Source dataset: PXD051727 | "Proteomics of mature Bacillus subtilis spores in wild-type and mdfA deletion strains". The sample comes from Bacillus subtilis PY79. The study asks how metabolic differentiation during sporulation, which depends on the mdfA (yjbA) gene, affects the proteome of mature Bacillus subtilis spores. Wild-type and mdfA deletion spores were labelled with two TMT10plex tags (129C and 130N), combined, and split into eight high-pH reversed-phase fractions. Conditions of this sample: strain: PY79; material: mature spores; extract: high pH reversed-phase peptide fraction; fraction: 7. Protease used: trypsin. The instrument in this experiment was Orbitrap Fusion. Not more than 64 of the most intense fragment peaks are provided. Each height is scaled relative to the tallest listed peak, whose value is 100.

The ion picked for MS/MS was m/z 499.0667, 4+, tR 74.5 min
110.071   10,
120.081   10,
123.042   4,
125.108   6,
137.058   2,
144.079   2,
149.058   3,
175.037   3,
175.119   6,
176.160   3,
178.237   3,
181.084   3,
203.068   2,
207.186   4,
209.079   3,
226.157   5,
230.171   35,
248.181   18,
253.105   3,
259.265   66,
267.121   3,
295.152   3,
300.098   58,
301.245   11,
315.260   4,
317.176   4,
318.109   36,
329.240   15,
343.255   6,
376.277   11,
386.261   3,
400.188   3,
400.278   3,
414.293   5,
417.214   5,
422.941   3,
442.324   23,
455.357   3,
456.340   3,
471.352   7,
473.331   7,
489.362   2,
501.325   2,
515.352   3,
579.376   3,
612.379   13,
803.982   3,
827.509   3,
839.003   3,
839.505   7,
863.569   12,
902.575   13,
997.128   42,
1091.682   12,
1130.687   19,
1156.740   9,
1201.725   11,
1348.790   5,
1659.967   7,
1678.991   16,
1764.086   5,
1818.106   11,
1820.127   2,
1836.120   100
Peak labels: y1 +R = 175.119; y5 = 863.569; y7 +VE = 1091.682; b4 = 902.575; b5++ +V = 501.325; b6 +E = 1130.687; b7 +A = 1201.725; b8 +F = 1348.790; y2-NH3 = 515.352; prec++ = 997.128; immonium F = 120.081; intact tag = 230.171
Ranked matches:
#1 [TMT6plex]-SLK[TMT6plex]DVEAFLK[TMT6plex]R (fairly confident, 90%)
Monoisotopic mass: 1992.2340 Da
Precursor mass error: +1.8 ppm
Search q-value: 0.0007
Protein: DNA polymerase/3'-5' exonuclease PolX (polX, P94544)
Residues: 558-568
Observed mass: 1992.238 Da